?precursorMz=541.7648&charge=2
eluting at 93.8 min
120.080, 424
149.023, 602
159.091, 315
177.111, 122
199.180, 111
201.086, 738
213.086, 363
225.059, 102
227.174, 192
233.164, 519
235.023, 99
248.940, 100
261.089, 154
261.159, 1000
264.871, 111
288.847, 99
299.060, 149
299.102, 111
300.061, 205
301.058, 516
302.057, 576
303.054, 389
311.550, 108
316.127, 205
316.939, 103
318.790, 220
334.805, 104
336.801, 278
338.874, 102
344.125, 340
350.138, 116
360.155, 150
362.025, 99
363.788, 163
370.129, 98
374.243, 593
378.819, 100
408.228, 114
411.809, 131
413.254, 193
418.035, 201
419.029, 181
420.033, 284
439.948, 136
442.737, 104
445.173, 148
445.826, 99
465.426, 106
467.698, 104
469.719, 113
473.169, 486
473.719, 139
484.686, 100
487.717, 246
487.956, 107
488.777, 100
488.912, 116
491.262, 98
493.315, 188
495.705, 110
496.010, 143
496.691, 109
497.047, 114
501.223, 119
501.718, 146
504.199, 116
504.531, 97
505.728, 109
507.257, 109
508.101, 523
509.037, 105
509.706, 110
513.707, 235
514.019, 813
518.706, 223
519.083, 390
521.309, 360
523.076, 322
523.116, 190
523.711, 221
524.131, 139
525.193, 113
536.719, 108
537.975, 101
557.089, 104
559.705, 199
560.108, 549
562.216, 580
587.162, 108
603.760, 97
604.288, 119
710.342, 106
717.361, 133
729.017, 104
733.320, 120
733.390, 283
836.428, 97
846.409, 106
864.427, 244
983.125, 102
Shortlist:
  FLLFPDMEA (99%)
PTMs: none
Calculated mass: 1081.5154 Da
Measured neutral mass: 1081.515 Da
Residues the ladder does not order: F1-L2, P5-D6, E8-A9
Peak labels: 120.080 -> immonium F; 201.086 -> y2-H2O; 233.164 -> a2; 261.159 -> b2; 344.125 -> int PDM; 350.138 -> y3; 360.155 -> int FPD; 374.243 -> b3; 473.169 -> int PDME; 493.315 -> a4; 521.309 -> b4; 562.216 -> y5; 733.390 -> b6; 864.427 -> b7

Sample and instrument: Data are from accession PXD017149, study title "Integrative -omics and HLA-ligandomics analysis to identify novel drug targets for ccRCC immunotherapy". In terms of species, the sample is from Homo sapiens. Recorded for this sample: material: tumor tissue; clinical group: clear cell renal cell carcinoma; extract: HLA class I peptides (W6/32 immunoprecipitation). The peptides were not produced by a protease digestion step. Fragmentation: HCD; instrument: LTQ Orbitrap.